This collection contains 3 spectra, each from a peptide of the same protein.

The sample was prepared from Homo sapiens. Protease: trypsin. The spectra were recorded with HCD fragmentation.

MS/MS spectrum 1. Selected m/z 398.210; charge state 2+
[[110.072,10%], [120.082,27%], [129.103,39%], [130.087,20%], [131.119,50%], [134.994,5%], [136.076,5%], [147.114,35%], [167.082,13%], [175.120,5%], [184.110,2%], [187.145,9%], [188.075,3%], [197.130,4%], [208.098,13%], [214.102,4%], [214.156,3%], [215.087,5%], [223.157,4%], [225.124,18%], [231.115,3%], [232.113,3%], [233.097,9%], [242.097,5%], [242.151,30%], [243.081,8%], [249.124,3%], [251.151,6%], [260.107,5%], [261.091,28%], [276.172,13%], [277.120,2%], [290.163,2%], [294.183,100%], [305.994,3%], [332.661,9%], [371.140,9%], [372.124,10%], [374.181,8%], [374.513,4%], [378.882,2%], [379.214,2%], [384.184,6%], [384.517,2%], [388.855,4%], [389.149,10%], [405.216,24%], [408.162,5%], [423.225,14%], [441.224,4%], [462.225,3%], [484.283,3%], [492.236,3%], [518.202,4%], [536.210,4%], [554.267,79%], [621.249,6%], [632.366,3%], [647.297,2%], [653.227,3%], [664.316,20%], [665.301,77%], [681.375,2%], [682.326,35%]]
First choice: LQMEFK, probability 99%
Peak labels:
- y1, 147.114
- y2, 294.183
- y3, 423.225
- y4, 554.267
- y5, 682.326
- b2, 242.151
- y1-H2O, 129.103
- y1-NH3, 130.087
- y2-H2O, 276.172
- y3-H2O, 405.216
- y5-H2O, 664.316
- y5-NH3, 665.301
- y5-H2O++, 332.661
- b2-NH3, 225.124
- a2, 214.156
- int. QM-CO, 232.113
- int. ME-CO, 233.097
- int. ME-H2O, 243.081
- int. EF-CO, 249.124
- int. QM, 260.107
- int. ME, 261.091
- int. EF, 277.120
- int. QME-H2O, 371.140
- int. QME, 389.149
- int. MEF, 408.162
- immonium F, 120.082

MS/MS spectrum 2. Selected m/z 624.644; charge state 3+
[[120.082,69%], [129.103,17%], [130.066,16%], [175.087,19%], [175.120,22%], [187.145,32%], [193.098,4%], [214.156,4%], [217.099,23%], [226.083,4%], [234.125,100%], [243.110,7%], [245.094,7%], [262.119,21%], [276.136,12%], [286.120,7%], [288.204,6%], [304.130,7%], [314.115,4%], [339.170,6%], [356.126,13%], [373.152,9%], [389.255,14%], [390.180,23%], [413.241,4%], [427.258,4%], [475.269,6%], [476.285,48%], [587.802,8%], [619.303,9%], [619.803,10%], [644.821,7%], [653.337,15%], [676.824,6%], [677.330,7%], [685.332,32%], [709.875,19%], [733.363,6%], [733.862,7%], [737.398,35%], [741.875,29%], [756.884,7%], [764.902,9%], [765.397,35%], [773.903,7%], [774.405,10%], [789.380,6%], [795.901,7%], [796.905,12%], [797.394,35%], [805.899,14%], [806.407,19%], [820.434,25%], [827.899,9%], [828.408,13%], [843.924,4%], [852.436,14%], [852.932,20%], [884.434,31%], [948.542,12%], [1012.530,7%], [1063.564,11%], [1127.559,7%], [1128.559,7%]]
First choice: NFQLNQDKM(ox)NFSTLR, probability 99%
Peak labels:
- y1, 175.120
- y2, 288.204
- y3, 389.255
- y4, 476.285
- y6, 737.398
- y7, 884.434
- y8, 1012.530
- y9, 1127.559
- y11++, 685.332
- y12++, 741.875
- y13++, 805.899
- b2, 262.119
- b3, 390.180
- y7-CH4SO, 820.434
- y9-CH4SO, 1063.564
- y10-H2O++, 619.303
- y10-NH3++, 619.803
- y11-CH4SO++, 653.337
- y11-NH3++, 676.824
- y12-CH4SO++, 709.875
- y12-NH3++, 733.363
- y13-CH4SO++, 773.903
- y13-H2O++, 796.905
- y13-NH3++, 797.394
- b2-NH3, 245.094
- b3-NH3, 373.152
- a2, 234.125
- int. NQ, 243.110
- int. FQ, 276.136
- immonium F, 120.082
- y11-NH3++ M+1, 677.330
- y12-NH3++ M+1, 733.862
- y13-CH4SO++ M+1, 774.405
- y13++ M+1, 806.407
- y9 M+1, 1128.559

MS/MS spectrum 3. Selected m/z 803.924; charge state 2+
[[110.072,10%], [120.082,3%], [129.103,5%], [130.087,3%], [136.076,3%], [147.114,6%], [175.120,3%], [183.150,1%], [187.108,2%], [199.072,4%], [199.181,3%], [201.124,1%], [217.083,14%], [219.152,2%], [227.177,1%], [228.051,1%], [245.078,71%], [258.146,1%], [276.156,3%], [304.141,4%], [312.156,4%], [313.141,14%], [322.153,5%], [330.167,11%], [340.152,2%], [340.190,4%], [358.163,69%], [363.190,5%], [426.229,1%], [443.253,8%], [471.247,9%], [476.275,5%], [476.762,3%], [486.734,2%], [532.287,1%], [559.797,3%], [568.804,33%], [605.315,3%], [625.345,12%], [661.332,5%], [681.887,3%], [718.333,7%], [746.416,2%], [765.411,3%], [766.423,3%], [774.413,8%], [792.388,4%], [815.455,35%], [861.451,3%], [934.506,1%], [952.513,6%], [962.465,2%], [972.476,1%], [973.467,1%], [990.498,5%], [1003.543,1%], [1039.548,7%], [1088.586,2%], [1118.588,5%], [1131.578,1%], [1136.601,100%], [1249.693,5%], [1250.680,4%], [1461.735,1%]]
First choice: N(deam)ELLPSHPLELSEK, probability 99%
Peak labels:
- y1, 147.114
- y2, 276.156
- y3, 363.190
- y4, 476.275
- y5, 605.315
- y7, 815.455
- y8, 952.513
- y8++, 476.762
- y9, 1039.548
- y10, 1136.601
- y10++, 568.804
- y11, 1249.693
- y11++, 625.345
- y12++, 681.887
- y13++, 746.416
- b2, 245.078
- b3, 358.163
- b4, 471.247
- b7, 792.388
- b10, 1131.578
- y1-H2O, 129.103
- y1-NH3, 130.087
- y2-H2O, 258.146
- y8-H2O, 934.506
- y10-H2O, 1118.588
- y10-H2O++, 559.797
- b2-NH3, 228.051
- b3-H2O, 340.152
- a2, 217.083
- a3, 330.167
- a4, 443.253
- int. LL-CO, 199.181
- int. LS, 201.124
- int. LL, 227.177
- int. PSH-H2O, 304.141
- int. PSH, 322.153
- int. PLE, 340.190
- int. PSHPL, 532.287
- int. PSHPLE, 661.332
- immonium H, 110.072

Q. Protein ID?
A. Proteasome maturation protein (POMP, Q9Y244).

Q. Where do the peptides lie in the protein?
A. NELLPSHPLELSEK (40-53), NFQLNQDKMNFSTLR (54-68), LQMEFK (79-84).

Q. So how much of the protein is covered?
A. Out of 141 residues, 35; that is 25%.